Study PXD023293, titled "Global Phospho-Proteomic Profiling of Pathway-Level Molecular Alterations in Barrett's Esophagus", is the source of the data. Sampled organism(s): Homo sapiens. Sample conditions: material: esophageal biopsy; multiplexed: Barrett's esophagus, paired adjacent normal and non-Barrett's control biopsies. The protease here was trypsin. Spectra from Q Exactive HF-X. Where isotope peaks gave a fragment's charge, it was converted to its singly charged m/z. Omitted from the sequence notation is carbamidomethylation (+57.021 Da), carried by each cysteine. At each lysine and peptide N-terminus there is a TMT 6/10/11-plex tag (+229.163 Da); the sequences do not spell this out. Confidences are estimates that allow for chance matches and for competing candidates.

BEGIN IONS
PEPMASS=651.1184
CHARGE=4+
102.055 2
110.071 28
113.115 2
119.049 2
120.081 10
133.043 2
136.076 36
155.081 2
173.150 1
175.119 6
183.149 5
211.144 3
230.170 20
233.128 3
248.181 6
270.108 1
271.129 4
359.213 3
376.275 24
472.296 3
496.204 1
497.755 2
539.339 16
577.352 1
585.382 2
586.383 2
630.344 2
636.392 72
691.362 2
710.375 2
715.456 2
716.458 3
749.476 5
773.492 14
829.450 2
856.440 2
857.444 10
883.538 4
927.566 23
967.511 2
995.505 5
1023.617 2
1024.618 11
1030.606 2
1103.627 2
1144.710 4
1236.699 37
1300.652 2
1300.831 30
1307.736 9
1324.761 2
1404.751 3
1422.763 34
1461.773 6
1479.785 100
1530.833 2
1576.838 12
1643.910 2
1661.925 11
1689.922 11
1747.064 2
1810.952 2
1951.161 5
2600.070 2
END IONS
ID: KGEPGPPDADGPLYLPYK - very strong
Mods: only the fixed ones
Precursor mass error: -0.5 ppm
Explained intensity: 73%
Bond coverage: 13 of 17
Protein: Ribosome-binding protein 1 (RRBP1, Q9P2E9)
Protein positions: 634-651
Residues whose order the peaks leave open: K1-E3, P4-G5, P7-D8
Annotation:
Imm-E	102.06
Imm-Y	136.08
int(PG)	155.08
int(PL-CO)	183.15
int(PL)	211.14
intact tag	230.17
int(DGP)	270.11
y1	376.28
int(PPDAD)	496.20
y2	539.34
y3	636.39
y4	749.48
b3	773.49
b5	927.57
b6	1024.62
b8	1236.70
b9	1307.74
b10-H2O	1404.75
b10	1422.76
b11-H2O	1461.77
b11	1479.79
b12	1576.84
a13	1661.93
b13	1689.92
y15-H2O	1810.95